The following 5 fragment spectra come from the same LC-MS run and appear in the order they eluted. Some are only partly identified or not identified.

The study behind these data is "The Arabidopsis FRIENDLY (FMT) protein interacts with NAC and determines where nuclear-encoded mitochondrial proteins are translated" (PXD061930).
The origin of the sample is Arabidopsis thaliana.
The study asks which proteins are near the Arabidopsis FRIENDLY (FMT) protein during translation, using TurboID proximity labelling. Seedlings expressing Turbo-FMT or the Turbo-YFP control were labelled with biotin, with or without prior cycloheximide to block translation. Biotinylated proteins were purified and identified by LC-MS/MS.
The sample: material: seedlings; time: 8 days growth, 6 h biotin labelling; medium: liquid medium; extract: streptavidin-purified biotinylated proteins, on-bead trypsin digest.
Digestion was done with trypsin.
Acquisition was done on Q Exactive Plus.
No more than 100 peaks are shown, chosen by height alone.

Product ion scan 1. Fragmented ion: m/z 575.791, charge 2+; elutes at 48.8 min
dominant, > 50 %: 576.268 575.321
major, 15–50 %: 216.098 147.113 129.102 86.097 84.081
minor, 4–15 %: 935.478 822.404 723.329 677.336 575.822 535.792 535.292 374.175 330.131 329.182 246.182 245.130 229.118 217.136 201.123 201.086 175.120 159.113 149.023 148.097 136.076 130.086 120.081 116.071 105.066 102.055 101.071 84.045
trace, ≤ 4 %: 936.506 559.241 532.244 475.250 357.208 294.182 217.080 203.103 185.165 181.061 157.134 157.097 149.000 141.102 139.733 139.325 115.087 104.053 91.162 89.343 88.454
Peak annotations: 147.113 (y1), 723.329 (y6), 822.404 (y7), 935.478 (y8), 216.098 (b2), 329.182 (b3), 129.102 (y1-H2O), 130.086 (y1-NH3), 84.045 (immonium E-H2O), 84.081 (immonium K-NH3), 86.097 (immonium L/I), 101.071 (immonium Q), 102.055 (immonium E), 104.053 (immonium M)
Candidate: SQLVTSQEMK
Confidence: 0.60

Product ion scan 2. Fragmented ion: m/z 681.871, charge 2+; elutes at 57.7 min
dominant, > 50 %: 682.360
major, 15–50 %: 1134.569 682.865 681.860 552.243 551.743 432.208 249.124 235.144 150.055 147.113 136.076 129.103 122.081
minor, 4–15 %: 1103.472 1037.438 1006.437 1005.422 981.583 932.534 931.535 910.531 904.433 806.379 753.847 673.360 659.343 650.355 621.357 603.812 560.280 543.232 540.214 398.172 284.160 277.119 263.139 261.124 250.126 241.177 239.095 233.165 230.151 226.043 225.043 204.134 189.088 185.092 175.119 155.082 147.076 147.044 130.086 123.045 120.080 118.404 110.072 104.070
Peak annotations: none
Candidate: unknown

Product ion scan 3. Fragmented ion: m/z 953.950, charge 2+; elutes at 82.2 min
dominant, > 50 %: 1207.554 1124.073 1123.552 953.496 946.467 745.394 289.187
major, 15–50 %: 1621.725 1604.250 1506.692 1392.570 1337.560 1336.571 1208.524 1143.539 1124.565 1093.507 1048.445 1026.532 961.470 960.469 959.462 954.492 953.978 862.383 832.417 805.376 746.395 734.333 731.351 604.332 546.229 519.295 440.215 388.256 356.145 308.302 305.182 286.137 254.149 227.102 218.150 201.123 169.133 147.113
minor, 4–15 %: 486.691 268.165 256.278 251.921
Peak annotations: none
Candidate: unassigned

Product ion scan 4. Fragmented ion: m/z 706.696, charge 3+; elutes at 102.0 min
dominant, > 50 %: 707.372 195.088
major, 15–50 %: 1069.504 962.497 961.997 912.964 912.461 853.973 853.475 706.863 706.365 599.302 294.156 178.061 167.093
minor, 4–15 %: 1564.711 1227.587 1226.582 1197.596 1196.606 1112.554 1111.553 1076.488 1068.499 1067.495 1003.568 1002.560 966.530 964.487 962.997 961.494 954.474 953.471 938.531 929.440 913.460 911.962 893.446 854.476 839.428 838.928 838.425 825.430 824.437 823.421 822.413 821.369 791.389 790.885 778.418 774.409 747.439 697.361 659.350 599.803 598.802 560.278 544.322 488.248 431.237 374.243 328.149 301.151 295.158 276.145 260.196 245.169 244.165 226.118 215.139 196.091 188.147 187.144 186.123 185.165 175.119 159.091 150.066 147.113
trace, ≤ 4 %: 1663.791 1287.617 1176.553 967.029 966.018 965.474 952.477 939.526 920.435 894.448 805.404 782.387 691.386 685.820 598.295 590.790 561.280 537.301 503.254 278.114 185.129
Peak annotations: none
Candidate: unknown

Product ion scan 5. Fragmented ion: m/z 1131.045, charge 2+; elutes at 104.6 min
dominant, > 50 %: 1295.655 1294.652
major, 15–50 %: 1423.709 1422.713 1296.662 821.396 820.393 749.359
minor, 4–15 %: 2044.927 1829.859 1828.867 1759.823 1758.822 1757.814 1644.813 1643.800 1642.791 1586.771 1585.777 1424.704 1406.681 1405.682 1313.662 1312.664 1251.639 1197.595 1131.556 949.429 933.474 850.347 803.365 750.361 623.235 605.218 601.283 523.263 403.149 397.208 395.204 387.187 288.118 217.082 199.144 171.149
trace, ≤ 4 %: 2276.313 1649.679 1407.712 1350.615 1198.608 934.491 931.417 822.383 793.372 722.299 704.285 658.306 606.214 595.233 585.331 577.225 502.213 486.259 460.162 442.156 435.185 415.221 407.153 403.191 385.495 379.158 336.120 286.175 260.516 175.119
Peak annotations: none
Candidate: none found